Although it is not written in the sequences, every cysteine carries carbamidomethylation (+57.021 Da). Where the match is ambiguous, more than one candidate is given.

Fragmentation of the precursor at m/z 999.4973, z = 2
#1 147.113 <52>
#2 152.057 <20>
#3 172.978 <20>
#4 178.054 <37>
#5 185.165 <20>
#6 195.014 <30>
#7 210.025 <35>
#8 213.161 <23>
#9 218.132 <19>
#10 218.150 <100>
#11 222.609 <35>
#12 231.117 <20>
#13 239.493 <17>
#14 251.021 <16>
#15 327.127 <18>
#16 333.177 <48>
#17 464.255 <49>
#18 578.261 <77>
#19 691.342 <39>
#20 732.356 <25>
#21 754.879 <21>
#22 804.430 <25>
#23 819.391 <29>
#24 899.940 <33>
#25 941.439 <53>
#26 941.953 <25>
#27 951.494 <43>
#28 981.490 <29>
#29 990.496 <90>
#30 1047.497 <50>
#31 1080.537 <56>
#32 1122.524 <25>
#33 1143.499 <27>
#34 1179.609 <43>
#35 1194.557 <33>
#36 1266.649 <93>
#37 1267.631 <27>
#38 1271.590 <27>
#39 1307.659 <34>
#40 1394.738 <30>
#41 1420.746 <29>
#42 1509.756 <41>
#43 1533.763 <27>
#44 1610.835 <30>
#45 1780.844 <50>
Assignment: AGASTTDKSVEFLLNMDAK (prob. 99%)
PTMs: none
Precursor mass error: +1.2 ppm
Explained intensity: 63%
Backbone bonds with an ion: 14 of 18
Source protein: Probable manganese-dependent inorganic pyrophosphatase (ppaC, P65752)
Position in protein: 187-205
Protein's organism: Staphylococcus aureus
Residues whose order the peaks leave open: A1-A3, S4-T5, N15-M16
Peak labels:
ion	m/z
y(1)	147.113
y(2)	218.150
y(3)	333.177
y(5)	578.261
y(6)	691.342
b(8)	732.356
y(7)	804.430
b(9)	819.391
y(16)++	899.940
y(8)	951.494
p-H2O++	990.496
b(11)	1047.497
y(9)	1080.537
y(10)	1179.609
b(12)	1194.557
y(11)	1266.649
b(13)	1307.659
y(12)	1394.738
b(14)	1420.746
y(13)	1509.756
y(14)	1610.835
b(17)	1780.844

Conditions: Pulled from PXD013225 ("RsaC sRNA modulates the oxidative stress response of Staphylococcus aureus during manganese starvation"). Sampled organism(s): Staphylococcus aureus. Cytoplasmic protein extracts from cells grown 6 h, trypsin digestion, label-free spectral count nanoLC-MS/MS (TripleTOF 5600 or Q Exactive), in triplicate. Sample conditions: material: cytoplasmic proteins; method: label-free nanoLC-MS/MS. The proteins were cleaved with trypsin.